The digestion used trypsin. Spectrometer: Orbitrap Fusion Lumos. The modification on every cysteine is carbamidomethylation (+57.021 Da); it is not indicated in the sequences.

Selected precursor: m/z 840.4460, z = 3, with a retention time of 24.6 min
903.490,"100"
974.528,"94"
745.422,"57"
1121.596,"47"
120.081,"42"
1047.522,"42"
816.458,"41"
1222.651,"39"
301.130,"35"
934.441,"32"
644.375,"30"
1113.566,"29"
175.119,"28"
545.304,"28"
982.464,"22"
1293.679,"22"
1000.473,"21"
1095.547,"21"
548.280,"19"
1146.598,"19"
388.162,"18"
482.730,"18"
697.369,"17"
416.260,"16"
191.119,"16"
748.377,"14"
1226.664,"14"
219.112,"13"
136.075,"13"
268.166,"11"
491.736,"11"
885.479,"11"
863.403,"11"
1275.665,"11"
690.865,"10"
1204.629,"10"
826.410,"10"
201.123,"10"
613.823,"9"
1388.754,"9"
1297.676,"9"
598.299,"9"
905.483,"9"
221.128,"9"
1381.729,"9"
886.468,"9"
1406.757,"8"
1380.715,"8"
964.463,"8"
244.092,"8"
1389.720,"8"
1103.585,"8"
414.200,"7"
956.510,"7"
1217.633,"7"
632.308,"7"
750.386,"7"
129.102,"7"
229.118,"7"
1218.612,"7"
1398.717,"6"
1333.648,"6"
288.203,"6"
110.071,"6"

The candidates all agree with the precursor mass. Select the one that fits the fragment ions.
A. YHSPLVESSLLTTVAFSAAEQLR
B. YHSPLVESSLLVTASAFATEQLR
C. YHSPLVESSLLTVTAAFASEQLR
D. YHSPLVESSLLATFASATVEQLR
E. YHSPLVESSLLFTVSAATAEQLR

Answer: D

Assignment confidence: 99%
Identified fragments: 110.071 imm(H) | 120.081 imm(F) | 136.075 imm(Y) | 175.119 y(1) | 201.123 SL internal | 229.118 VE internal | 288.203 y(2) | 301.130 b(2) | 388.162 b(3) | 416.260 y(3) | 491.736 b(9)-H2O²⁺ | 545.304 y(4) | 548.280 b(10)-H2O²⁺ | 598.299 b(5) | 613.823 b(11)²⁺ | 644.375 y(5) | 690.865 b(13)-H2O²⁺ | 697.369 b(6) | 745.422 y(6) | 816.458 y(7) | 826.410 b(7) | 885.479 y(8)-H2O | 886.468 y(8)-NH3 | 903.490 y(8) | 956.510 y(9)-H2O | 974.528 y(9) | 982.464 b(9)-H2O | 1000.473 b(9) | 1095.547 b(10)-H2O | 1103.585 y(10)-H2O | 1113.566 b(10) | 1121.596 y(10) | 1204.629 y(11)-H2O | 1222.651 y(11) | 1275.665 y(12)-H2O | 1293.679 y(12) | 1297.676 b(12) | 1380.715 b(13)-H2O | 1381.729 b(13)-H2O isotope | 1388.754 y(13)-H2O | 1398.717 b(13) | 1406.757 y(13)
Another precursor seems to contribute: AFAGDAVIADNAAVMSR, charge 2, m/z 839.92; its peaks: 219.112 b(2) | 632.308 b(7) | 748.377 y(7) | 863.403 y(8) | 934.441 y(9) | 1047.522 y(10) | 1146.598 y(11) | 1217.633 y(12)